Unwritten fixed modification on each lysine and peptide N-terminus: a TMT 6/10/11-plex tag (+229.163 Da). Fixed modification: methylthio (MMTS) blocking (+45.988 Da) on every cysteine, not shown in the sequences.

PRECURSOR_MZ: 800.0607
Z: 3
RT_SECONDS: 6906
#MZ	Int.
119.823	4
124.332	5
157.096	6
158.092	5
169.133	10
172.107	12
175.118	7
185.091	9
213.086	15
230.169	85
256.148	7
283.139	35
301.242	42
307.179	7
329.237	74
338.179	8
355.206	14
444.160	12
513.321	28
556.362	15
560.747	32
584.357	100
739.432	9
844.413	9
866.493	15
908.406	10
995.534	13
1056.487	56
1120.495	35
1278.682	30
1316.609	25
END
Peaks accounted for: y1 at 175.118, y8 at 908.406, y10 at 1120.495, y10^2+ at 560.747, y12 at 1316.609, b1 at 329.237, b3 at 513.321, b4 at 584.357, b7 at 866.493, b8 at 995.534, b11 at 1278.682, y1-NH3 at 158.092, y3-CH4SO at 355.206, y8-CH4SO at 844.413, y10-CH4SO at 1056.487, a1 at 301.242, a4 at 556.362, int(PS-CO) at 157.096, int(PS) at 185.091, int(PD) at 213.086, int(PGQ) at 283.139, tag ion at 230.169
Candidate peptides:
  VPSAPGQESPVPDTESTAPM(+15.99)R, probability 0.90
Chemical formula: C98[13C]4H165N26[15N]O37S; Monoisotopic mass: 2397.1685 Da; Backbone bonds with an ion: 9 of 20; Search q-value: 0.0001; Measured neutral mass: 2397.160 Da; Stretches of unproven order: P2-S3, P5-Q7, P10-V11, P12-D13, T14-M20

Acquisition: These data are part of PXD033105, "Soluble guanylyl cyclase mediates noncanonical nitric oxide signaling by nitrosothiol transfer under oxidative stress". Species listed for the study: Mus musculus and Rattus norvegicus. Digestion of the proteins employed trypsin. MS/MS acquired on Q Exactive HF.